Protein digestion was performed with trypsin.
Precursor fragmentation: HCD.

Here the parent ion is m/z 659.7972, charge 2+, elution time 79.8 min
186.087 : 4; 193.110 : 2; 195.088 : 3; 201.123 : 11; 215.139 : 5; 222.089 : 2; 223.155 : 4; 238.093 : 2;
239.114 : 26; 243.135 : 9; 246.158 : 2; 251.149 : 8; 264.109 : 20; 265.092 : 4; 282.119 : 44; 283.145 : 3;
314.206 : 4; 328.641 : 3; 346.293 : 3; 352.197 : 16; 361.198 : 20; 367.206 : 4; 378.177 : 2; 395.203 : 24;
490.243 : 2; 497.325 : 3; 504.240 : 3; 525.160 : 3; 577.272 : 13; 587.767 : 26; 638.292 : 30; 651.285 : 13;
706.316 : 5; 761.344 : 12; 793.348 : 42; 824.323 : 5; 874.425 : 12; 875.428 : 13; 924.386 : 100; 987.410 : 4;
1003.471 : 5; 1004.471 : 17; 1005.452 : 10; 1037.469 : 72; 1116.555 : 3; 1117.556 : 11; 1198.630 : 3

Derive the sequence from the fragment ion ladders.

At charge 2+, a precursor m/z of 659.7972 gives a neutral mass of 1317.580 Da.

y series | from C-terminus | start H2O + H+ (19.018):
y2 361.198: +342.180 = a gap that may be R + W (this step gives no order)
y3 490.243: +129.045 = E
y4 577.272: +87.029 = S
y5 706.316: +129.044 = E
y6 793.348: +87.032 = S
y7 924.386: +131.038 = M
y8 1037.469: +113.083 = L/I
Subtracting the last y ion from MH+: 281.12 = a gap, left open

b series, read from the N-terminus, beginning at a proton (1.007):
b 282.119: +281.112 = a gap, left open
b 395.203: +113.084 = L/I

That gives <281.112>LMSESE<342.180>; these steps do not settle the rest. Leu and Ile weigh the same, so both are written L.

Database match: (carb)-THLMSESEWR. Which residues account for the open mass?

Gap 281.112 -> (carb)-TH (281.112)
Gap 342.180 -> WR (342.180)
Total: 1317.577 Da calculated, 1317.580 Da from the precursor.

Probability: 99%
Ions assigned: 924.386: y7, 1037.469: y8, 282.119: b2, 793.348: y6, 587.767: y9^2, 395.203: b3, 264.109: b2-H2O, 361.198: y2, 577.272: y4, 651.285: prec-NH3^2, 251.149: internal-HL, 706.316: y5, 223.155: internal-HL-CO, 367.206: a3, 490.243: y3